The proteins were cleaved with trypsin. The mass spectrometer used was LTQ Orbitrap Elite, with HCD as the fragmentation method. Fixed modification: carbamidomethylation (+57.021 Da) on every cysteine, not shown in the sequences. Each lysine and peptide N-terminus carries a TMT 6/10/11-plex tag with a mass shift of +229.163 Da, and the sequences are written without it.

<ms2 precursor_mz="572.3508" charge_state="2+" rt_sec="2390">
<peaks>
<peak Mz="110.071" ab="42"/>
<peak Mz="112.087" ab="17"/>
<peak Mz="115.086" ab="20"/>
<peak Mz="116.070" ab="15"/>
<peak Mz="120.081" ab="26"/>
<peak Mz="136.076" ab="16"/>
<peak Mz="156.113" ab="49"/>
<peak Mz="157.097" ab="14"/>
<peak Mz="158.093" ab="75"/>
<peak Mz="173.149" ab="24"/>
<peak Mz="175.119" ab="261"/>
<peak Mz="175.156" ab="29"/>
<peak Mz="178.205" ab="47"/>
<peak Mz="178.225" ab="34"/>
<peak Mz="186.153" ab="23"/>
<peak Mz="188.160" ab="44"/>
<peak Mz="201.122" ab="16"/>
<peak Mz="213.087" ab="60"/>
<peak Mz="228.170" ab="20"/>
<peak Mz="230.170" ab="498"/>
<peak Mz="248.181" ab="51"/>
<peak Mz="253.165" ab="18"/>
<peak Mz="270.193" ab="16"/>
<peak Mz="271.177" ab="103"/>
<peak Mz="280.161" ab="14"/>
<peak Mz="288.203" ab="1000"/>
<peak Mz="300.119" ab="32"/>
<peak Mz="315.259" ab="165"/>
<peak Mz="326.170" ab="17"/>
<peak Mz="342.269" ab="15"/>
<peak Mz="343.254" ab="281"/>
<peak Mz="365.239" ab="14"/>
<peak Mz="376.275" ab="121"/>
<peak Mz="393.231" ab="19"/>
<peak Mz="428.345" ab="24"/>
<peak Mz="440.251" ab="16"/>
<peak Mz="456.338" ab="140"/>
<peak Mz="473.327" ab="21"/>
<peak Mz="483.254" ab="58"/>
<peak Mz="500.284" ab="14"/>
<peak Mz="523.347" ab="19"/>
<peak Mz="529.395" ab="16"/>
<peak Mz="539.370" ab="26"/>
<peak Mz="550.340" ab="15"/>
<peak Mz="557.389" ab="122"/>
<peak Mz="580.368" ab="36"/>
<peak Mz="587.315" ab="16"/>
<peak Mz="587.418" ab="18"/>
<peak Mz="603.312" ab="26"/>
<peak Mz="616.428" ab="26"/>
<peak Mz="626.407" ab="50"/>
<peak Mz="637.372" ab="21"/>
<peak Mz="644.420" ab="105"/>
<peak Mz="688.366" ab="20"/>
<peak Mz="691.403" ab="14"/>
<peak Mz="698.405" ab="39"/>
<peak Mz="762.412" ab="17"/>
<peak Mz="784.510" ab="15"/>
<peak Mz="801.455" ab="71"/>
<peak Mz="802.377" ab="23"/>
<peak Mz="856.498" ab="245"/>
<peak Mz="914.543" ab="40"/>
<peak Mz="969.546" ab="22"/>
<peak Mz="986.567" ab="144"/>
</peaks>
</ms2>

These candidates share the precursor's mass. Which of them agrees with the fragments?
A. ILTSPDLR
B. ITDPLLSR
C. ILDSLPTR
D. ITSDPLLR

Answer: A
The counts of b and y ions that match are 11 for A, 3 for B, 5 for C and 5 for D.

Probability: 99%
Annotated peaks: 175.119 y1 | 288.203 y2 | 500.284 y4 | 587.315 y5 | 688.366 y6 | 801.455 y7 | 343.254 b1 | 456.338 b2 | 557.389 b3 | 644.420 b4 | 856.498 b6 | 158.093 y1-NH3 | 270.193 y2-H2O | 271.177 y2-NH3 | 483.254 y4-NH3 | 539.370 b3-H2O | 626.407 b4-H2O | 315.259 a1 | 428.345 a2 | 529.395 a3 | 616.428 a4 | 213.087 internal PD | 300.119 internal SPD | 326.170 internal PDL | 112.087 R-NH3 immonium | 230.170 intact tag